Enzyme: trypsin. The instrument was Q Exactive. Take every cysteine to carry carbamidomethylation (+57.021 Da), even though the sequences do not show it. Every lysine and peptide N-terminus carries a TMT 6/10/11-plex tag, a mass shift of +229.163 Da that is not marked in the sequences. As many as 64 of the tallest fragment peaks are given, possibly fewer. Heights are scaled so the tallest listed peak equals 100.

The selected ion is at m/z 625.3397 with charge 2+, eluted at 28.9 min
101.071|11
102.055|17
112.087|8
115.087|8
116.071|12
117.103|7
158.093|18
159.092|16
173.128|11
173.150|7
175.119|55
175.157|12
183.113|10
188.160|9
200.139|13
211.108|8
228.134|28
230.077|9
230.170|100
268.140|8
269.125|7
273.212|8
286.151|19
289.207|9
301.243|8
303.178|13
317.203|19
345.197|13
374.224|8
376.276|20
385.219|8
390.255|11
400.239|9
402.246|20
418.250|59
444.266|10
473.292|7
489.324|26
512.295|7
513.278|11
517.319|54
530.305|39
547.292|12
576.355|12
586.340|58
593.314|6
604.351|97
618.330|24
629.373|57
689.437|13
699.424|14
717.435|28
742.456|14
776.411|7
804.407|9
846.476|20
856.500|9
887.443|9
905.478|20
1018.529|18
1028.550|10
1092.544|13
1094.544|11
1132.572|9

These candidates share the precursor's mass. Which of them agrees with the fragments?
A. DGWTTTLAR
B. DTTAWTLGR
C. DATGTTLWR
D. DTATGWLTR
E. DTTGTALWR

(B)
Tally of matched b and y ions: 3 for A, 7 for B, 4 for C, 4 for D and 5 for E.

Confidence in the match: almost certain
Fragment annotation: 112.087 -> imm(R-17); 158.093 -> y1-17; 159.092 -> imm(W); 175.119 -> y1; 230.170 -> intact tag; 317.203 -> a1; 345.197 -> b1; 418.250 -> a2; 547.292 -> b3; 618.330 -> b4; 776.411 -> a5; 804.407 -> b5; 887.443 -> b6-18; 905.478 -> y8; 1018.529 -> b7
Likely also present: STVSLEGDNLVQVQR/3 at m/z 625.34, with 303.178 -> y2; 402.246 -> y3; 517.319 -> b3; 530.305 -> y4; 604.351 -> b4; 629.373 -> y5; 717.435 -> b5; 742.456 -> y6; 846.476 -> b6; 856.500 -> y7; 1028.550 -> y9; 1132.572 -> b9